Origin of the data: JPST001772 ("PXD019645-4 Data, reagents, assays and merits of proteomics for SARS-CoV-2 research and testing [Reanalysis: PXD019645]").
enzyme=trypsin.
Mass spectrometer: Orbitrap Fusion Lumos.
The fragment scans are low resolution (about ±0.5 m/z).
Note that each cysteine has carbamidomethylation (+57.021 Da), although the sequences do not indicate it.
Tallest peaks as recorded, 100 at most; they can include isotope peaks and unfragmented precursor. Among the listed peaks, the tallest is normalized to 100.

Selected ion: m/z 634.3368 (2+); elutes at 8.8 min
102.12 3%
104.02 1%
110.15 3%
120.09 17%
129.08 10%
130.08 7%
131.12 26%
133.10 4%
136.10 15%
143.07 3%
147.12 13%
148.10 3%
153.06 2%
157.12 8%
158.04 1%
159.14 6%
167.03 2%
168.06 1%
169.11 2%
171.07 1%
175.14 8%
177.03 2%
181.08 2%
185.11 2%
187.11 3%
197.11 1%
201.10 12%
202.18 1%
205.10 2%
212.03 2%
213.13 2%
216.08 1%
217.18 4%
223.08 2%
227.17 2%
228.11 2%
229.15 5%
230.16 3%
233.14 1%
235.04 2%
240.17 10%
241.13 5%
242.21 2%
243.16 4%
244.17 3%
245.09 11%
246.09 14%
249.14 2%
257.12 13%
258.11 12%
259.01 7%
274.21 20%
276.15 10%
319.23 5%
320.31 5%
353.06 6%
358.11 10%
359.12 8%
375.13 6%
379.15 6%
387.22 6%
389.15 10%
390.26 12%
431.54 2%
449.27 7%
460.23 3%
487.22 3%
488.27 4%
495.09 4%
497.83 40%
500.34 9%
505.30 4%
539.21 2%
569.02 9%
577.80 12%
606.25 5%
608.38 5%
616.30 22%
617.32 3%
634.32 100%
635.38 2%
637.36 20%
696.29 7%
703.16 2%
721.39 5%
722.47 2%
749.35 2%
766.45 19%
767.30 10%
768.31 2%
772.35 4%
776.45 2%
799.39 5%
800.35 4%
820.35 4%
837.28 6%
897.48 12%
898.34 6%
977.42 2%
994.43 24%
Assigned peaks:
y1	175.14
y2	274.21
y3	387.22
y4	500.34
y5	637.36
y5++	319.23
y6	766.45
y7	897.48
y7++	449.27
y9++	577.80
b6	768.31
y1-H2O	157.12
y6-NH3	749.35
b3-H2O	353.06
a2	246.09
y2-NH3 or b2-NH3	257.12
y8++ or b8++	497.83
immonium M	104.02
immonium H	110.15
y6 iso1	767.30
y7 iso1	898.34
Candidate peptides:
1. ICPMEHILVR - very strong, 99%
Mods: only the fixed ones
Molecular formula: C55H94N16O14S2
Mass error: +1.1 ppm
Share of listed intensity explained: 30%
Cleavages seen: 8 of 9
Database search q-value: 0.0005
Precursor neutral mass: 1266.659 Da